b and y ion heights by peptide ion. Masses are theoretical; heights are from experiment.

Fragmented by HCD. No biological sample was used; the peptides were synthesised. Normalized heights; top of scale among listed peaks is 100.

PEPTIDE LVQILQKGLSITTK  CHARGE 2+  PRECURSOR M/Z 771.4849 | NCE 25
(147.11 24) [y1]
(213.16 21) [b2]
(248.16 18) [y2]
(341.22 55) [b3]
(349.21 27) [y3]
(454.30 33) [b4]
(567.39 17) [b5]
(665.41 100) [y12^2]
(695.45 12) [b6]
(714.94 21) [y13^2]
(719.43 29) [y7]
(847.52 16) [y8]
(880.56 9) [b8]
(975.58 30) [y9]
(993.65 8) [b9]
(1088.67 46) [y10]
(1201.75 19) [y11]
(1294.81 8) [b12]
(1329.81 7) [y12]

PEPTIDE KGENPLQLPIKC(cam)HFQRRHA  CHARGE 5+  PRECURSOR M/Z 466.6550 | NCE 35
(186.12 2) [b2]
(227.11 5) [y2]
(263.63 2) [b5^2]
(315.17 5) [b3]
(320.18 1) [b6^2]
(407.73 2) [y6^2]
(413.88 1) [y9^3]
(429.21 58) [b4]
(451.58 3) [y10^3]
(460.26 4) [b12^3]
(476.25 9) [y7^2]
(483.93 51) [y11^3]
(521.62 7) [y12^3]
(526.26 21) [b5]
(556.27 15) [y8^2]
(564.31 3) [y13^3]
(602.00 3) [y14^3]
(620.32 44) [y9^2]
(634.35 2) [y15^3]
(639.35 6) [b6]
(667.37 3) [y5]
(672.37 2) [y16^3]
(676.86 23) [y10^2]
(689.88 4) [b12^2]
(725.39 100) [y11^2]
(747.40 1) [b18^3]
(767.40 3) [b7]
(781.93 5) [y12^2]
(845.96 2) [y13^2]

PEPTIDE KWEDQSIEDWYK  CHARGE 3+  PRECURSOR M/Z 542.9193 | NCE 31
(147.11 15) [y1]
(248.63 1) [y3^2]
(280.13 1) [b4^2]
(306.14 1) [y4^2]
(310.18 27) [y2]
(315.18 4) [b2]
(344.16 2) [b5^2]
(387.67 4) [b6^2]
(427.21 4) [y6^2]
(444.22 10) [b7^2]
(444.22 10) [b3]
(496.26 20) [y3]
(559.25 21) [b4]
(611.28 29) [y4]
(687.31 20) [b5]
(740.33 100) [y5]
(774.34 32) [b6]
(853.41 20) [y6]
(887.43 4) [b7]
(940.44 14) [y7]
(1131.50 2) [b9]

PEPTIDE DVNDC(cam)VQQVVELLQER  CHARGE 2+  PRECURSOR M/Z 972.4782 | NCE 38
(175.12 72) [y1]
(215.10 38) [b2]
(329.15 29) [b3]
(432.22 40) [y3]
(444.17 28) [b4]
(545.30 48) [y4]
(658.39 55) [y5]
(787.43 72) [y6]
(886.50 100) [y7]
(985.57 62) [y8]
(1113.63 79) [y9]
(1241.68 87) [y10]
(1340.75 30) [y11]
(1500.78 23) [y12]

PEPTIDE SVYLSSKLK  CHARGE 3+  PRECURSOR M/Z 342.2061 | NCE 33
(147.11 22) [y1]
(187.11 17) [b2]
(260.20 29) [y2]
(281.68 2) [y5^2]
(338.22 2) [y6^2]
(350.17 2) [b3]
(388.29 11) [y3]
(475.32 20) [y4]
(562.36 100) [y5]
(675.44 38) [y6]
(838.50 2) [y7]

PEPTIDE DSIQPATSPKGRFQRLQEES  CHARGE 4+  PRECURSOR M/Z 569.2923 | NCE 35
(106.05 20) [y1]
(203.07 23) [b2]
(316.15 5) [b3]
(444.21 2) [b4]
(492.26 5) [y12^3]
(505.26 1) [b14^3]
(513.27 3) [b10^2]
(521.27 8) [y13^3]
(541.26 3) [b5]
(554.96 5) [y14^3]
(578.64 9) [y15^3]
(610.99 100) [y16^3]
(625.32 4) [y10^2]
(689.37 5) [y11^2]
(720.38 2) [y19^3]
(737.89 37) [y12^2]
(781.41 23) [y13^2]
(831.93 36) [y14^2]
(867.45 34) [y15^2]
(915.98 36) [y16^2]

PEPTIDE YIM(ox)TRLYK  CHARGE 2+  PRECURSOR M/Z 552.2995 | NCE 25
(147.11 25) [y1]
(277.15 32) [b2]
(310.18 15) [y2]
(397.72 6) [b6^2]
(414.23 28) [y6^2]
(423.26 3) [y3]
(424.19 11) [b3]
(470.77 43) [y7^2]
(479.25 7) [b7^2]
(579.36 5) [y4]
(680.41 25) [y5]
(681.34 7) [b5]
(794.42 21) [b6]
(827.44 100) [y6]
(957.49 42) [b7]

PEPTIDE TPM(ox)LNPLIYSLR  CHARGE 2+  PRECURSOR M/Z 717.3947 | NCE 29
(175.12 16) [y1]
(199.11 11) [b2]
(288.20 3) [y2]
(346.14 9) [b3]
(375.24 8) [y3]
(459.23 15) [b4]
(538.30 26) [y4]
(573.27 31) [b5]
(618.34 7) [y10^2]
(651.38 11) [y5]
(666.87 55) [y11^2]
(764.47 3) [y6]
(783.41 4) [b7]
(861.52 100) [y7]
(975.56 43) [y8]
(1088.65 20) [y9]
(1235.68 8) [y10]

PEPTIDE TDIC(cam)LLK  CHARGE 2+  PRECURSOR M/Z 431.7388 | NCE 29
(147.11 50) [y1]
(217.08 57) [b2]
(260.20 37) [y2]
(330.17 5) [b3]
(373.28 27) [y3]
(533.31 59) [y4]
(646.40 100) [y5]
(761.42 68) [y6]

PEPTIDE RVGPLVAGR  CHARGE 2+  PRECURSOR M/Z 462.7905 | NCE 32
(175.12 92) [y1]
(205.63 2) [b4^2]
(232.14 10) [y2]
(256.18 9) [b2]
(262.17 1) [b5^2]
(303.18 17) [y3]
(306.70 11) [y6^2]
(311.71 5) [b6^2]
(313.20 16) [b3]
(335.21 3) [y7^2]
(347.22 3) [b7^2]
(402.25 17) [y4]
(410.25 3) [b4]
(515.33 9) [y5]
(523.34 63) [b5]
(612.38 21) [y6]
(622.40 62) [b6]
(669.40 96) [y7]
(693.44 36) [b7]
(750.46 45) [b8]
(768.47 100) [y8]

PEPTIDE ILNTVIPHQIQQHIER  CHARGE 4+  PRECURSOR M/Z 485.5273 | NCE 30
(175.12 7) [y1]
(227.18 16) [b2]
(277.66 1) [y4^2]
(304.16 4) [y2]
(341.22 1) [b3]
(396.88 7) [y9^3]
(405.71 1) [y6^2]
(417.25 4) [y3]
(429.23 16) [y10^3]
(462.26 1) [y7^2]
(466.92 4) [y11^3]
(526.29 3) [y8^2]
(533.63 1) [y13^3]
(554.30 6) [y4]
(594.82 29) [y9^2]
(643.34 100) [y10^2]
(682.36 5) [y5]
(699.88 21) [y11^2]
(749.42 8) [y12^2]
(799.94 6) [y13^2]
(810.42 11) [y6]
(856.96 3) [y14^2]
(923.51 10) [y7]
(1051.56 12) [y8]
(1188.62 1) [y9]
(1285.68 4) [y10]

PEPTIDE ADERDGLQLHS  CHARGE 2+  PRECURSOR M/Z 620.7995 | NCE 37
(187.07 6) [b2]
(243.11 89) [y2]
(299.17 3) [y5^2]
(316.11 1) [b3]
(356.19 9) [y3]
(379.18 4) [b7^2]
(443.21 4) [b8^2]
(463.25 4) [y8^2]
(472.22 5) [b4]
(484.25 5) [y4]
(499.75 1) [b9^2]
(527.77 20) [y9^2]
(568.28 4) [b10^2]
(587.24 10) [b5]
(644.26 8) [b6]
(654.36 3) [y6]
(757.35 37) [b7]
(769.38 3) [y7]
(885.41 100) [b8]
(998.49 57) [b9]

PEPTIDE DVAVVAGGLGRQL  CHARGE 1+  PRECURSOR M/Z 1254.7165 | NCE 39
(132.10 1) [y1]
(215.10 43) [b2]
(260.16 5) [y2]
(286.14 100) [b3]
(385.21 50) [b4]
(416.26 3) [y3]
(473.28 4) [y4]
(484.28 10) [b5]
(555.31 2) [b6]
(586.37 2) [y5]
(612.34 2) [b7]
(643.39 3) [y6]
(669.36 3) [b8]
(700.41 4) [y7]
(771.45 4) [y8]
(782.44 1) [b9]
(839.46 1) [b10]
(870.52 2) [y9]
(969.58 1) [y10]
(995.56 6) [b11]
(1040.62 2) [y11]
(1123.62 2) [b12]
(1139.69 19) [y12]